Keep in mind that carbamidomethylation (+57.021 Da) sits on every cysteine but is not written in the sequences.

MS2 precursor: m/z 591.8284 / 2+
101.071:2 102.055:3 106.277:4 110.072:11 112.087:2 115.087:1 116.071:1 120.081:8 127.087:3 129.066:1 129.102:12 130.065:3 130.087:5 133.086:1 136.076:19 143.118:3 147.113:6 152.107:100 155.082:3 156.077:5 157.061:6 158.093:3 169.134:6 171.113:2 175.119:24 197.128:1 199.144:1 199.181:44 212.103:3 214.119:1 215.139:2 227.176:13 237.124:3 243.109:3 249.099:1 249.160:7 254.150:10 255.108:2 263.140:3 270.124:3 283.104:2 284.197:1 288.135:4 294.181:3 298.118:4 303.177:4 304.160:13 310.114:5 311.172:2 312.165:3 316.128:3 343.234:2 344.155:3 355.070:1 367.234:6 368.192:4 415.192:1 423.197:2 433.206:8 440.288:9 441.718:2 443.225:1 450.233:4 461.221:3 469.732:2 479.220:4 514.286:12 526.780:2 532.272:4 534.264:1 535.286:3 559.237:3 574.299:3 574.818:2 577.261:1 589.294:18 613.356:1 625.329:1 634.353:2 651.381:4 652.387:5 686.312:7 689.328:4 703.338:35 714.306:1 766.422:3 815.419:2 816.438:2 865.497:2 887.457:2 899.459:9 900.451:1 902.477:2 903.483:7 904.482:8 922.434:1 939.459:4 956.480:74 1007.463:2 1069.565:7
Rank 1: LLGK(+68.03)NGVEER
Confidence: 0.90
Modified residues: crotonylation on K4
Calculated mass: 1181.6404 Da
Error: +1.5 ppm
Backbone bonds with an ion: 9 of 9
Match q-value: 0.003
Cleavage: one end was not made by the enzyme
Residues whose order the peaks leave open: none
Interpreted peaks:
175.119	y(1)
304.160	y(2)
433.206	y(3)
532.272	y(4)
589.294	y(5)
703.338	y(6)
899.459	y(7)
450.233	y(7) 2+
956.480	y(8)
1069.565	y(9)
535.286	y(9) 2+
227.176	b(2)
284.197	b(3)
651.381	b(6)
158.093	y(1)-NH3
415.192	y(3)-H2O
686.312	y(6)-NH3
441.718	y(7)-NH3 2+
939.459	y(8)-NH3
634.353	b(6)-NH3
199.181	a(2)
143.118	int. LG-CO
171.113	int. LG
254.150	int. GK(+68.03)
311.172	int. K(+68.03)N
367.234	int. LGK(+68.03)
368.192	int. GK(+68.03)N
102.055	immonium E
112.087	immonium R-NH3

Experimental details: Source species: Escherichia coli. Sample details: material: whole-cell protein; genotype: wild type; extract: crotonyl-lysine peptide enrichment. enzyme=trypsin. MS instrument: Q Exactive | fragmentation: HCD.